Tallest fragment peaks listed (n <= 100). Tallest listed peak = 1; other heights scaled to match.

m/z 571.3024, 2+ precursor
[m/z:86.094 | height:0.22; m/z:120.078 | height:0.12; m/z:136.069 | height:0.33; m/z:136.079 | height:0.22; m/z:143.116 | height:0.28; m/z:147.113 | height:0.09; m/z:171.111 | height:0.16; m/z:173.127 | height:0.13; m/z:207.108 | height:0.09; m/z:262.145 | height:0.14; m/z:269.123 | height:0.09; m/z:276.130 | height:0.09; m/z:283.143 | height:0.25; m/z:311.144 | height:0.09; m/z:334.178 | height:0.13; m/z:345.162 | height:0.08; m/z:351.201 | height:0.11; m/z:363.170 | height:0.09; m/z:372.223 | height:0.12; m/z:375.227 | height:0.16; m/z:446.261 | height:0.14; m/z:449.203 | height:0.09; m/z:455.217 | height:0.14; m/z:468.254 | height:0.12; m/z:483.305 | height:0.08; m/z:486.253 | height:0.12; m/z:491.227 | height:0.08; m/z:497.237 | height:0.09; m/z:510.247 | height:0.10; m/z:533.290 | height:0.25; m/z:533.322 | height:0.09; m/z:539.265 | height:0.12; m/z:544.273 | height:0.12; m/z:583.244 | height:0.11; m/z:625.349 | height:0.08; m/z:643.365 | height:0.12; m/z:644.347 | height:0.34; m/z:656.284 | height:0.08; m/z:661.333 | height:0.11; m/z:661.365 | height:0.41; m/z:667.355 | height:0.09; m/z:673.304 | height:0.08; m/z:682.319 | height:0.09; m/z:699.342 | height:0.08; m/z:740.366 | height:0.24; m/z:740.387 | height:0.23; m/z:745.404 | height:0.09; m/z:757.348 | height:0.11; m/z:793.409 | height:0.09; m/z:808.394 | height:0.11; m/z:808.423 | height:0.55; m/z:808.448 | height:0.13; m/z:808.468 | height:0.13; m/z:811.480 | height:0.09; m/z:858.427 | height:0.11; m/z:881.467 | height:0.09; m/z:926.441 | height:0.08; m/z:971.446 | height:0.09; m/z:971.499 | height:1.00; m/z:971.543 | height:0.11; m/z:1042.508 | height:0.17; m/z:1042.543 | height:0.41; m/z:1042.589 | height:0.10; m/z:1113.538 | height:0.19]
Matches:
- VAYFQSALDK: 99%
Bonds covered: 8 of 9 | Species: Homo sapiens | Measured neutral mass: 1140.590 Da | Residues whose order the peaks leave open: F4-Q5
Peak assignments: 86.094 immonium L/I, 120.078 immonium F, 143.116 a2, 147.113 y1, 171.111 b2, 262.145 y2, 334.178 b3, 363.170 internal FQS, 375.227 y3, 446.261 y4, 486.253 y8 2+, 533.290 y5, 808.423 y7, 971.499 y8, 1042.508 y9

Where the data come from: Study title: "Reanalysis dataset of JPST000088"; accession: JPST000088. The material is from Homo sapiens. The proteins were cleaved with trypsin. Run on TripleTOF 5600.